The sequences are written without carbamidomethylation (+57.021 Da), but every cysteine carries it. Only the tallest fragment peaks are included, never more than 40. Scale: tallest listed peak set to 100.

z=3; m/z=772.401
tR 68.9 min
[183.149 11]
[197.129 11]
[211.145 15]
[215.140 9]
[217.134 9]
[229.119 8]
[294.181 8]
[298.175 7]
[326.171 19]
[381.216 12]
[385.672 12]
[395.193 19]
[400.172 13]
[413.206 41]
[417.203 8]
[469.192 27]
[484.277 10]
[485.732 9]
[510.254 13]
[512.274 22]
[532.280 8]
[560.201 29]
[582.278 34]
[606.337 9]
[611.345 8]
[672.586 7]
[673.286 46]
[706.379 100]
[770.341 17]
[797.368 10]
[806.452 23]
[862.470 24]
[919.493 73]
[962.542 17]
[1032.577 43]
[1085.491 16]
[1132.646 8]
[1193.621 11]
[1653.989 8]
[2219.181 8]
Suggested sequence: (+42.01)-LEDCLPLSDVVIGGVPVESFK [0.90]
Modified residues: acetylation on the N-terminus
Elemental formula: C104H167N23O34S
Calculated mass: 2314.1767 Da
Explained intensity: 69%
Organism: Gibberella zeae
Observed mass: 2314.181 Da
Peak labels: {"y_2": 294.181, "y_3": 381.216, "y_4": 510.254, "y_6": 706.379, "y_8": 862.470, "y_9": 919.493, "y_10": 1032.577, "b_3": 400.172, "b_4": 560.201, "b_5": 673.286, "b_6": 770.341, "b_9": 1085.491, "LP-CO internal": 183.149, "VP internal": 197.129, "LP internal": 211.145, "VE internal": 229.119, "PLS internal": 298.175, "PVE internal": 326.171, "PLSD internal": 413.206, "PLSDV internal": 512.274, "PLSDVV internal": 611.345}

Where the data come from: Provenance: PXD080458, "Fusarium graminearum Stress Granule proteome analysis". Sample: Fusarium graminearum. The study characterises heat shock-induced stress granule-like structures in the wheat pathogen Fusarium graminearum, using purification followed by RNA-seq and proteomics. Proteins in the stress granule-enriched fraction were compared with whole-cell lysate under heat shock to find putative stress granule components, such as the mRNA export factor FgYra1. Sample details: extract: stress granule-enriched fraction. The enzyme used for digestion was trypsin. The peptides were measured on Q Exactive.